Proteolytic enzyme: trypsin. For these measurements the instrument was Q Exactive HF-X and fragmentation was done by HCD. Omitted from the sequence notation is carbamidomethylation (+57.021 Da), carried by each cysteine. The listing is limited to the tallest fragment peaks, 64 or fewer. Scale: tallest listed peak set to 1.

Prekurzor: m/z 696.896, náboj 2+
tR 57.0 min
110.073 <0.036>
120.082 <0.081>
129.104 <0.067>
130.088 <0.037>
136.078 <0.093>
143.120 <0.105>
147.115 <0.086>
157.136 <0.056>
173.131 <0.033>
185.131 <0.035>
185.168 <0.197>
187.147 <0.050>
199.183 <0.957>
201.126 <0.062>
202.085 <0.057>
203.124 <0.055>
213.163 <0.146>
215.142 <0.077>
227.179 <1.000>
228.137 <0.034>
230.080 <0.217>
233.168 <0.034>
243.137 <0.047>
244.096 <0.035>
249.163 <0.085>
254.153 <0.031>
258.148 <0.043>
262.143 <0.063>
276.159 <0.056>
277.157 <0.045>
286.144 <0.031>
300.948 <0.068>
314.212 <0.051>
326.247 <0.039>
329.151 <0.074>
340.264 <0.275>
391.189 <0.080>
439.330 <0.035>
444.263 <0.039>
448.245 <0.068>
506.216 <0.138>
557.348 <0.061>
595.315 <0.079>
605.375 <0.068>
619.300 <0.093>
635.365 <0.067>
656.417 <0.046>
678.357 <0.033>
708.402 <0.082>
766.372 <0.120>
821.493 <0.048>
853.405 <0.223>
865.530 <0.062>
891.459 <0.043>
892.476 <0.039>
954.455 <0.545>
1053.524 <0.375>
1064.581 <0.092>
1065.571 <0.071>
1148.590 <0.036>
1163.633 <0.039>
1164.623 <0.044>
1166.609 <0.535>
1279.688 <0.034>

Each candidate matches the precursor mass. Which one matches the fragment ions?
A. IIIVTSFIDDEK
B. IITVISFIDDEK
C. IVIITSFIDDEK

(A)

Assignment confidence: very high, 99%
Peak annotations:
147.12 y1 +K
276.16 y2 +E
391.19 y3 +D
506.22 y4 +D
619.30 y5 +I
766.37 y6 +F
853.41 y7 +S
954.46 y8 +T
1053.52 y9 +V
1166.61 y10 +I
1279.69 y11 +I
227.18 b2 +II
340.26 b3 +I
439.33 b4 +V
129.10 y1-H2O
130.09 y1-NH3
258.15 y2-H2O
1148.59 y10-H2O
199.18 a2
173.13 int VT-CO
185.17 int IV-CO
201.13 int VT
213.16 int IV
314.21 int IVT
326.25 int IIV
120.08 immonium F
Probably co-isolated: NDVDQLLFSVDK (2+), giving b2 230.08, y2 262.14, b3 329.15, y4 448.25, y5 595.32, y6 708.40, y7 821.49, y9 1064.58